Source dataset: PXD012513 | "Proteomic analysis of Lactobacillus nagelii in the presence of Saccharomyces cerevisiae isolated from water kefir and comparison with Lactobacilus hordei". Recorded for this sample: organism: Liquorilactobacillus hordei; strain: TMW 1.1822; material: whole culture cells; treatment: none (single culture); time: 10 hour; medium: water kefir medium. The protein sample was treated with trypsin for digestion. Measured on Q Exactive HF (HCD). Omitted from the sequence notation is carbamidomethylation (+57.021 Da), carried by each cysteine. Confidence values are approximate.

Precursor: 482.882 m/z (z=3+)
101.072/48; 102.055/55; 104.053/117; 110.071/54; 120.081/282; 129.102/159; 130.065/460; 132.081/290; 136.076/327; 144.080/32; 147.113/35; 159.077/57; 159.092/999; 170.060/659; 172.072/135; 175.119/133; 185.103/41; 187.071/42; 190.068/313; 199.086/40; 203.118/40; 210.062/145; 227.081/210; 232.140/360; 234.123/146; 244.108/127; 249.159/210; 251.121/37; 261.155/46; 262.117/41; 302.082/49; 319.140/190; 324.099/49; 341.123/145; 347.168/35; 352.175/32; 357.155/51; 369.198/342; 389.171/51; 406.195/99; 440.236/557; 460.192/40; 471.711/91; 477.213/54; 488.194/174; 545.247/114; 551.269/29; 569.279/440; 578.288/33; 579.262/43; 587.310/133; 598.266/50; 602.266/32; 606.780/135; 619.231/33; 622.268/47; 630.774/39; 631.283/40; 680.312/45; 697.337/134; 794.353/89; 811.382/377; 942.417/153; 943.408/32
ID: WGNFMNQEAHGR (secure)
Chemical formula: C62H87N21O18S; Calculated mass: 1445.6259 Da; Cleavages seen: 11 of 11; Measured neutral mass: 1445.624 Da
Peak assignments: {"175.119": "y(1)", "232.140": "y(2)", "369.198": "y(3)", "185.103": "y(3)++", "440.236": "y(4)", "569.279": "y(5)", "697.337": "y(6)", "811.382": "y(7)", "406.195": "y(7)++", "942.417": "y(8)", "471.711": "y(8)++", "545.247": "y(9)++", "602.266": "y(10)++", "630.774": "y(11)++", "244.108": "b(2)", "352.175": "y(3)-NH3", "551.269": "y(5)-H2O", "680.312": "y(6)-NH3", "794.353": "y(7)-NH3", "622.268": "y(11)-NH3++", "341.123": "b(3)-NH3", "488.194": "b(4)-NH3", "619.231": "b(5)-NH3", "477.213": "p-NH3+++", "172.072": "internal GN", "234.123": "internal NF-CO", "262.117": "internal NF", "319.140": "internal GNF", "101.072": "imm. Q", "102.055": "imm. E", "104.053": "imm. M", "110.071": "imm. H", "120.081": "imm. F", "159.092": "imm. W"}